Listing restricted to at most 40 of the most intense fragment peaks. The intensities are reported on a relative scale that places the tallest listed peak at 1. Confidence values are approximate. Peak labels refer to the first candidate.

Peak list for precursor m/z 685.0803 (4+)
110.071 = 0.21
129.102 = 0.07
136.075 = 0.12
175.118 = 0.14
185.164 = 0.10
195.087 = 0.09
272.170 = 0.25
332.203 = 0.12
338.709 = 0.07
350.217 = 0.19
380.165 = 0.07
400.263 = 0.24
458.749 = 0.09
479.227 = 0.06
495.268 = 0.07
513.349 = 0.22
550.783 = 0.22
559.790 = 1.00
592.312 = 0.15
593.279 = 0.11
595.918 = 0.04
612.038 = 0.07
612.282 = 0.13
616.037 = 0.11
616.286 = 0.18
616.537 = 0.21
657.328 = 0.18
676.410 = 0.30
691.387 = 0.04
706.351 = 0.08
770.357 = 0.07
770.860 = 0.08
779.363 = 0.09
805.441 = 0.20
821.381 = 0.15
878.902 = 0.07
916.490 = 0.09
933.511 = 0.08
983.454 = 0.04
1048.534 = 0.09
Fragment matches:
  175.12 y1
  272.17 y2
  400.26 y3
  513.35 y4
  676.41 y5
  338.71 y5++
  933.51 y7
  1048.53 y8
  657.33 y10++
  779.36 y12++
  350.22 b3
  592.31 b6
  691.39 b7
  916.49 y7-NH3
  458.75 y7-NH3++
  770.36 y12-H2O++
  332.20 b3-H2O
  185.16 a2
  195.09 int. HG
  380.17 int. HGGQ
  110.07 imm. H
  136.08 imm. Y
  770.86 y12-H2O++ isotope
Sequence: LVHGGQVNLDM[+15.9949]EDHQDQEYIKPR
Est. probability: 90%
Mods: oxidation on M11; Formula: C116H181N35O40S; Error: -0.2 ppm; Share of listed intensity explained: 52%; Bonds covered: 12 of 22; Precursor neutral mass: 2736.292 Da; Order not shown by the fragments: L1-H3, G4-Q6, N8-M11, E12-D13, H14-Q15, Q17-E18

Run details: Sample from Homo sapiens. The protein sample was treated with trypsin for digestion. Fragment ions were generated by HCD.